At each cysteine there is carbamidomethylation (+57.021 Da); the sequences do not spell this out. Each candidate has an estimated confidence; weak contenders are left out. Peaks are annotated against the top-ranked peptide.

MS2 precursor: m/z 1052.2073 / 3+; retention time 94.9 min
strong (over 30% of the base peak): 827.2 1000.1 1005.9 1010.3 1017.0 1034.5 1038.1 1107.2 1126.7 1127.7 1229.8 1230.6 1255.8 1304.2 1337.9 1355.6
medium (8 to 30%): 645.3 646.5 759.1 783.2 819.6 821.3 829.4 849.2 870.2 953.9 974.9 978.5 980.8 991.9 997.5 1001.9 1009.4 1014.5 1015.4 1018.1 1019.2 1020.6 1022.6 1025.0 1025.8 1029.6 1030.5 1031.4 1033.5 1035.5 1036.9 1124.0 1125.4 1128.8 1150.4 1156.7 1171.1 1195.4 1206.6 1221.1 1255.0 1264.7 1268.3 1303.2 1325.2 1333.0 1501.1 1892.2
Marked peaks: y22^2 1229.8; y10 1126.7; y10+i 1127.7; y18^2 1010.3; b24^2 1304.2; y20^2 1124.0; y9 1029.6; y5 645.3; b18^2 1014.5; b11 1206.6; y17^2 974.9; y9+i 1030.5; y7 829.4; y23^2 1303.2
Candidate peptides:
1. TNFDAFPDKVAIQLNDTHPSLAIPELMR with an M+1 precursor	fair
Measured neutral mass: 3153.600 Da (M+1 peak)

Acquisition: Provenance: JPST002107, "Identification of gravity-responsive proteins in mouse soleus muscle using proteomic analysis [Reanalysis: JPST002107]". Sample origin: Mus musculus. Digestion: trypsin. The peptide ions were fragmented by CID; the mass spectrometer was LTQ Orbitrap Elite. Fragment m/z values are accurate only to about 0.5.